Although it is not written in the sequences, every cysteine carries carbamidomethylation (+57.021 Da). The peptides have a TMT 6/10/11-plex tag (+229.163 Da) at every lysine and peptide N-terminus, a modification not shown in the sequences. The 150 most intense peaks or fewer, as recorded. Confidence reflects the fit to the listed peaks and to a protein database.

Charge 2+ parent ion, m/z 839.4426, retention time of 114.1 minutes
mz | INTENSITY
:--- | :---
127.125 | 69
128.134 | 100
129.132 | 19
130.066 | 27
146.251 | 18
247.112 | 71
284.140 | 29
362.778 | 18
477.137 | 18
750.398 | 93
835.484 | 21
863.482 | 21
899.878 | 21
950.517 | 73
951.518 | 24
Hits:
* NFGTTISPWVVPM: 0.90
Calculated mass: 1676.8799 Da
Precursor mass error: -5.5 ppm
Bonds covered: 4 of 12
Species: Danio rerio
Neutral mass: 1676.871 Da
Residues whose order the peaks leave open: N1-T5, P8-V11, P12-M13
Ion assignments:
* 127.13 = tag reporter
* 128.13 = tag reporter
* 129.13 = tag reporter
* 247.11 = y2
* 284.14 = int(PW)
* 750.40 = b5
* 835.48 = a6
* 863.48 = b6
* 950.52 = b7
* 951.52 = b7 M+1

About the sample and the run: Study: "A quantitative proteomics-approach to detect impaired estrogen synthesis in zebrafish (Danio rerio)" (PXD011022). The sample derives from Danio rerio. Conditions of this sample: material: liver; time: 21 days exposure. Digested with trypsin. Instrument: Q Exactive.